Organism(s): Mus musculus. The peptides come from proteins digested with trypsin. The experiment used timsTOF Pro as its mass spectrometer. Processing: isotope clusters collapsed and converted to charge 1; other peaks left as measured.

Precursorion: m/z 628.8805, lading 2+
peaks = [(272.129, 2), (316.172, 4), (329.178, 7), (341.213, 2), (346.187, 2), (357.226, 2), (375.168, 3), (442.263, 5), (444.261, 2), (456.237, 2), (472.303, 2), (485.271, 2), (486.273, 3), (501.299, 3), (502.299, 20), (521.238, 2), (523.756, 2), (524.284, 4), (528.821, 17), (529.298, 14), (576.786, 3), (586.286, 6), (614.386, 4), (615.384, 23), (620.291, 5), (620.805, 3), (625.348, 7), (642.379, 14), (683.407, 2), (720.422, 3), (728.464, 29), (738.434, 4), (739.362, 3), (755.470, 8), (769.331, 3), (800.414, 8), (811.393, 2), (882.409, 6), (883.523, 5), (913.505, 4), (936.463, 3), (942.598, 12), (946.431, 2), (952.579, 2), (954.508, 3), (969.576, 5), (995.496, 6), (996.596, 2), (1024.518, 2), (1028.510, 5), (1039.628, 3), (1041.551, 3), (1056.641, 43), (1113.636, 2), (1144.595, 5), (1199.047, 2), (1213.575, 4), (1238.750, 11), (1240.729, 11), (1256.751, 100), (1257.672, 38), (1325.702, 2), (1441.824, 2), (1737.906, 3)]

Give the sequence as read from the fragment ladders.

In neutral form, the 2+ precursor at m/z 628.8805 has a mass of 1255.746 Da.

y series, C-terminal residue first, counted from water plus a proton (19.018):
y? 502.299: +483.281 = a stretch of undetermined residues
y? 615.384: +113.085 = L/I
y? 728.464: +113.080 = L/I
y? 942.598: +214.134 = possibly L/I + T
y? 1056.641: +114.043 = N
Step from the last y ion to MH+: 200.11 = possibly L/I + S, or T + V

b ladder as read from the N-terminus, with a proton (1.007) as the base:
b? 529.298: +528.291 = a stretch of undetermined residues
b? 642.379: +113.081 = L/I
b? 755.470: +113.091 = L/I
b? 883.523: +128.053 = Q
b? 996.596: +113.073 = L/I
From: last b ion; to: whole peptide (MH+ - H2O); difference: 242.15 = possibly K + N

That gives <gap 200.11>N<gap 214.134>LLQL<gap 242.15>; these steps do not settle the rest. Leu and Ile weigh the same, so both are written L.

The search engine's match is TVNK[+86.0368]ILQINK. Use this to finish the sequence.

- TV: calculated 200.116, observed 200.11
- K[+86.0368]: calculated 214.132, observed 214.134
- NK: calculated 242.138, observed 242.15
Peptide mass: 1255.750 Da (calculated).

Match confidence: highly likely, 90%
Interpreted peaks:
ion	m/z
y4	502.299
y5	615.384
y6	728.464
y7	942.598
y8	1056.641
y8++	528.821
b4	529.298
b5	642.379
b6	755.470
b7	883.523
b7++	442.263
b8	996.596
y4-NH3	485.271
y8-NH3	1039.628
b5-NH3	625.348
b6-NH3	738.434
a4	501.299
a5	614.386
precursor	1256.751
internal NK[+86.0368]	329.178